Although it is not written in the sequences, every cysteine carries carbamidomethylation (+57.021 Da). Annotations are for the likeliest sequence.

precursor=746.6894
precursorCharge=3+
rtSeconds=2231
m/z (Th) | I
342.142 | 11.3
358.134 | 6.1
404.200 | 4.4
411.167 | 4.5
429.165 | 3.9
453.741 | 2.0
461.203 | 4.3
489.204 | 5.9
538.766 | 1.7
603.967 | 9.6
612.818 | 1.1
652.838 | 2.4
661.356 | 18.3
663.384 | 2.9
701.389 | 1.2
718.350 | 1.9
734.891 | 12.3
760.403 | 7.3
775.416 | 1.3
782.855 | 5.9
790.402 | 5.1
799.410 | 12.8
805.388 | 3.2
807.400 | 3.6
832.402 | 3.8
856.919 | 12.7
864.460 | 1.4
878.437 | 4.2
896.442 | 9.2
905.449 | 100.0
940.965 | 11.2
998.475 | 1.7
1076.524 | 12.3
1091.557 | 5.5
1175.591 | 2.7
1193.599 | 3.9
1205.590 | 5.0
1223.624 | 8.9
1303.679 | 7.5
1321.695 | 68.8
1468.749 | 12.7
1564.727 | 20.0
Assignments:
864.460 y7
612.818 y10²⁺
1321.695 y11
661.356 y11²⁺
1468.749 y12
734.891 y12²⁺
799.410 y13²⁺
856.919 y14²⁺
905.449 y15²⁺
940.965 y16²⁺
358.134 b3
429.165 b4
1303.679 y11-H2O
652.838 y11-NH3²⁺
790.402 y13-H2O²⁺
896.442 y15-H2O²⁺
411.167 b4-H2O
Best candidate: ENNAPDEFPNFVREGFEVK
Match probability: 0.90
Other possibilities: n/a
Calculated mass: 2237.0389 Da | Precursor mass error: +3.3 ppm | Order not shown by the fragments: E1-N3, N10-V12, R13-K19

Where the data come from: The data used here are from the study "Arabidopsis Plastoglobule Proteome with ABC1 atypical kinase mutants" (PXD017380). The sample derives from Arabidopsis thaliana. Sample details: strain: Col-0; time: 2.5 weeks growth; medium: soil, 16 hour photoperiod. Proteins were cut into peptides with trypsin. These spectra were measured on Q Exactive.